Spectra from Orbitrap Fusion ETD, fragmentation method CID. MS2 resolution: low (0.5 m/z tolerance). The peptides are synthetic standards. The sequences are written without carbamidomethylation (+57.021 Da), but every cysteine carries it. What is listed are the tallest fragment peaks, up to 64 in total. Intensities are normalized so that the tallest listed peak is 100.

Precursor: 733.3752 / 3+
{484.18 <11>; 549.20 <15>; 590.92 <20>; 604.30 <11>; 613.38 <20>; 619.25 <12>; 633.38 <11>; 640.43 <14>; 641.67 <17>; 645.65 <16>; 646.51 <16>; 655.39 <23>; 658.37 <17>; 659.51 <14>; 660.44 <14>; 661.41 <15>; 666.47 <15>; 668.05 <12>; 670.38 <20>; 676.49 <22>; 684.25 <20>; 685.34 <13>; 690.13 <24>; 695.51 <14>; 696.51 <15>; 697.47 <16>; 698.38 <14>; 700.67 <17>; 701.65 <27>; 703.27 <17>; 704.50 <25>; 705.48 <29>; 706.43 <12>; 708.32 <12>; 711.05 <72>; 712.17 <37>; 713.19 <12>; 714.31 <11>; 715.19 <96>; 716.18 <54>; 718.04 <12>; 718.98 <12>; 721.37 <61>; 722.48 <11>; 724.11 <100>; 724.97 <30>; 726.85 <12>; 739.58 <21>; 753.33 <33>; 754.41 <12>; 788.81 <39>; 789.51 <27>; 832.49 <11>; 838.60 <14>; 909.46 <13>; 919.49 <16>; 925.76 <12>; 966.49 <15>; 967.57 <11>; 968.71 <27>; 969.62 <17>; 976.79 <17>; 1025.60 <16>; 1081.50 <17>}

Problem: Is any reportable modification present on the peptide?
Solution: Modifications to report: none.

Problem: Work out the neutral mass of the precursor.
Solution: That works out to 2197.104 Da: (m/z − 1.00728) × 3.

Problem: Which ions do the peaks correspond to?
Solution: 909.46 is y_8, 711.05 is y_13++, 739.58 is y_14++ +G, 788.81 is y_15++ +V, 838.60 is y_16++ +V, 925.76 is y_18++ +SS, 721.37 is b_7, 604.30 is b_6-H2O, 722.48 is b_7 13C

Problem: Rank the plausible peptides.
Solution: {"FNSSSVVGPPETSLHTVVQGR": "very likely"}

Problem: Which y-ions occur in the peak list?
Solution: y8, y13, y14, y15, y16 and y18.

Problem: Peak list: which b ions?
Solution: b7.

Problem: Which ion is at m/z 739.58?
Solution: m/z 739.58, ion y_14++, the last 14 residues (GPPETSLHTVVQGR), charge 2+.